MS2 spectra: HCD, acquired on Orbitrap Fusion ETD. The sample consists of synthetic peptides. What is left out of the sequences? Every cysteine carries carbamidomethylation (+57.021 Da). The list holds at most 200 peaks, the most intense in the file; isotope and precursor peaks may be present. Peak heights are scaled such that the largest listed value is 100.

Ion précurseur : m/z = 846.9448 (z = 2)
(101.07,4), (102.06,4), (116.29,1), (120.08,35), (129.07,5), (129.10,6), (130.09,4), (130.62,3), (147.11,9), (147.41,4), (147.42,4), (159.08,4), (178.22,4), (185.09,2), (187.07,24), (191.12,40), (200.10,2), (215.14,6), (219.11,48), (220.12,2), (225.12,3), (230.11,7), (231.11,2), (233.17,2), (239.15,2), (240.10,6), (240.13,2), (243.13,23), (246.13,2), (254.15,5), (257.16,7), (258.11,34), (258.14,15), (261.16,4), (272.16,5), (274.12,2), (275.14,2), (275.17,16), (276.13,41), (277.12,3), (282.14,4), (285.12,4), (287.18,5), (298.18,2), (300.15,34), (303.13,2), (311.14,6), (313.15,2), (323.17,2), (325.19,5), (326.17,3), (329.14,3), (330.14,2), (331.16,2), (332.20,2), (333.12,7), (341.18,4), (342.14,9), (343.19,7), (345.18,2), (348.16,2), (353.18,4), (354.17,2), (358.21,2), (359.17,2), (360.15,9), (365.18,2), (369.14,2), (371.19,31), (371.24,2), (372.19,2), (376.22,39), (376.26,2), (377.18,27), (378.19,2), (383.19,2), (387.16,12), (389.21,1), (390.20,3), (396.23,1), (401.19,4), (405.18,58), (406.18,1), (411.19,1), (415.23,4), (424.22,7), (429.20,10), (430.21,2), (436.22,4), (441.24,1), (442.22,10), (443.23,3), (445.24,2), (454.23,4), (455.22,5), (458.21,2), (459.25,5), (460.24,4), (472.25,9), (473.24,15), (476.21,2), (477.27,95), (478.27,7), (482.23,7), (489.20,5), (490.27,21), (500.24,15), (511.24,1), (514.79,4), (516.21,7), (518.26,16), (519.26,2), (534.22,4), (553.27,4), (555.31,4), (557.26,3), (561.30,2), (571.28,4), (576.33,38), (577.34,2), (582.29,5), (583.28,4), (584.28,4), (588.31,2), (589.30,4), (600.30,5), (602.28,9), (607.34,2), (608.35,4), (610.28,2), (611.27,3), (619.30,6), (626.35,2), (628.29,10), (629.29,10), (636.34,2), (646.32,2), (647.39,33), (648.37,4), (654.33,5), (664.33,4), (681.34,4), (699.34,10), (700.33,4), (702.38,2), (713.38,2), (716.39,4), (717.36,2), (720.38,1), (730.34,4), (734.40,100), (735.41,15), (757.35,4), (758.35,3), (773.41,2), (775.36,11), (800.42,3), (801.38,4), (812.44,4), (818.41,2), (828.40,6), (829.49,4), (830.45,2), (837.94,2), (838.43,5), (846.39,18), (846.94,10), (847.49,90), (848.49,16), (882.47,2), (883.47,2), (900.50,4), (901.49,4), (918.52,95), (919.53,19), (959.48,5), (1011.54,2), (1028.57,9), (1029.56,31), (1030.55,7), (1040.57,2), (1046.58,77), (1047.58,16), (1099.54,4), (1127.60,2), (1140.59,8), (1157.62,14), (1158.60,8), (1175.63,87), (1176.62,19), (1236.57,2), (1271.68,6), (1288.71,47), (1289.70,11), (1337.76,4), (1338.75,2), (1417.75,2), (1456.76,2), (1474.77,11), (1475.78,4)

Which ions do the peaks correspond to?
147.11 [y(1) +K], 275.17 [y(2) +Q], 376.22 [y(3) +T], 477.27 [y(4) +T], 576.33 [y(5) +V], 734.40 [y(7) +SA], 918.52 [y(9) +AL], 1046.58 [y(10) +Q], 1175.63 [y(11) +E], 588.31 [y(11)(2+)], 1288.71 [y(12) +L], 1417.75 [y(13) +E], 1474.77 [y(14) +G], 773.41 [y(15)(2+) +A], 219.11 [b(2) +FA], 276.13 [b(3) +G], 405.18 [b(4) +E], 518.26 [b(5) +L], 775.36 [b(7) +EQ], 959.48 [b(9) +AL], 129.10 [y(1)-H2O], 130.09 [y(1)-NH3], 257.16 [y(2)-H2O], 258.14 [y(2)-NH3], 358.21 [y(3)-H2O], 459.25 [y(4)-H2O], 460.24 [y(4)-NH3], 716.39 [y(7)-H2O], 901.49 [y(9)-NH3], 1028.57 [y(10)-H2O], 1029.56 [y(10)-NH3], 514.79 [y(10)-H2O(2+)], 1157.62 [y(11)-H2O], 1158.60 [y(11)-NH3], 1271.68 [y(12)-NH3], 636.34 [y(12)-NH3(2+)], 1456.76 [y(14)-H2O], 387.16 [b(4)-H2O], 629.29 [b(6)-H2O], 757.35 [b(7)-H2O], 1099.54 [b(11)-H2O], 191.12 [a(2)], 377.18 [a(4)], 490.27 [a(5)], 837.94 [precursor-H2O(2+)], 838.43 [precursor-NH3(2+)], 846.94 [precursor(2+)], 129.07 [internal AG], 159.08 [internal SA], 187.07 [internal GE], 200.10 [internal QA], 215.14 [internal EL-CO], 225.12 [internal EL-H2O], 230.11 [internal TQ], 240.10 [internal EQ-H2O], 243.13 [internal EL], 254.15 [internal ALS-H2O], 258.11 [internal EQ], 272.16 [internal ALS], 282.14 [internal GEL-H2O], 300.15 [internal GEL], 311.14 [internal EQA-H2O], 313.15 [internal TTQ-H2O], 329.14 [internal EQA], 331.16 [internal TTQ], 343.19 [internal ALSA], 353.18 [internal LEQ-H2O], 371.19 [internal LEQ], 429.20 [internal GELE], 442.22 [internal LEQA], 500.24 [internal ELEQ], 101.07 [immonium Q], 102.06 [immonium E], 120.08 [immonium F], 220.12 [b(2)+i], 231.11 [internal TQ+i], 378.19 [a(4)+i], 406.18 [b(4)+i], 443.23 [internal LEQA+i], 478.27 [y(4)+i], 519.26 [b(5)+i], 577.34 [y(5)+i], 735.41 [y(7)+i], 758.35 [b(7)-H2O+i], 919.53 [y(9)+i], 1030.55 [y(10)-NH3+i], 1047.58 [y(10)+i], 1176.62 [y(11)+i], 1289.70 [y(12)+i], 1475.78 [y(14)+i]

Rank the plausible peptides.
FAGELEQALSAVTTQK
Probability: 0.99

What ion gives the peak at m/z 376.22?
mz=376.22; ion=y(3); description=the last 3 residues (TQK), charge 1+

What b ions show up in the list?
b2, b3, b4, b5, b7 and b9.

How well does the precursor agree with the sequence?
Computed m/z 846.9438, giving +1.2 ppm error.